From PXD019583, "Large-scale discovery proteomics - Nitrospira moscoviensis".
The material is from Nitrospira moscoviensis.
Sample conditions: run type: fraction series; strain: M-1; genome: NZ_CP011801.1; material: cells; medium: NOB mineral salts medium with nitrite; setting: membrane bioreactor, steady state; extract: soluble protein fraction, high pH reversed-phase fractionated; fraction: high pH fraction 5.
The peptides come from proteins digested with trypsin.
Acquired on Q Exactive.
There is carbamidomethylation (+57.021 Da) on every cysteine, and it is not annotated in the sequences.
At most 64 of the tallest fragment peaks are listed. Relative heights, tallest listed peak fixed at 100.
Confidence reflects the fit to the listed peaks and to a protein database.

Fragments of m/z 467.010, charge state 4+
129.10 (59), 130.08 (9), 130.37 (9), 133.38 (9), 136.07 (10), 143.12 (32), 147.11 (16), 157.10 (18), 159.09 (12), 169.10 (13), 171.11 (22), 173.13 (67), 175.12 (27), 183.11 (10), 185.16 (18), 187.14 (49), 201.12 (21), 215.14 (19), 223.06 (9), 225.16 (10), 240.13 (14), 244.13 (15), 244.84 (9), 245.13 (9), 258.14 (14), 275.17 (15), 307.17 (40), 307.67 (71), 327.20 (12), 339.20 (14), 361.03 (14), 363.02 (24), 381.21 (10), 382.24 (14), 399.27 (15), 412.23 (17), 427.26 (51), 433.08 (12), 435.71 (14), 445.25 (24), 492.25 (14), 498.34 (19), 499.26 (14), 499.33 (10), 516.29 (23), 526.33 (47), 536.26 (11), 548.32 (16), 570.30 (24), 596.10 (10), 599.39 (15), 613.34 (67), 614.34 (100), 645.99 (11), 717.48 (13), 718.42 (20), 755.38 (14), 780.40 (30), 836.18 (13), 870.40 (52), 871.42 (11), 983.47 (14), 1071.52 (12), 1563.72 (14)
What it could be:
1. KAGAVVLGVSLDGQASHQK: very strong, 99%
From protein: thioredoxin-dependent peroxiredoxin (bcp, A0A0K2GAH9); Location: 63-81; Taxon: Nitrospira moscoviensis; Neutral mass: 1864.011 Da; Residues whose order the peaks leave open: K1-V5, L7-S10, G13-Q14
Annotation:
| m/z | ion |
|---|---|
| 129.10 | y1-H2O |
| 130.08 | y1-NH3 |
| 147.11 | y1 |
| 183.11 | b2-NH3 |
| 240.13 | b3-NH3 |
| 244.13 | GVS internal |
| 258.14 | y2-NH3 |
| 275.17 | y2 |
| 327.20 | GAVV internal |
| 399.27 | a5 |
| 412.23 | y3 |
| 427.26 | b5 |
| 435.71 | y8^2 |
| 492.25 | y9^2 |
| 498.34 | a6 |
| 499.26 | y4 |
| 526.33 | b6 |
| 570.30 | y5 |
| 755.38 | y7 |
| 870.40 | y8 |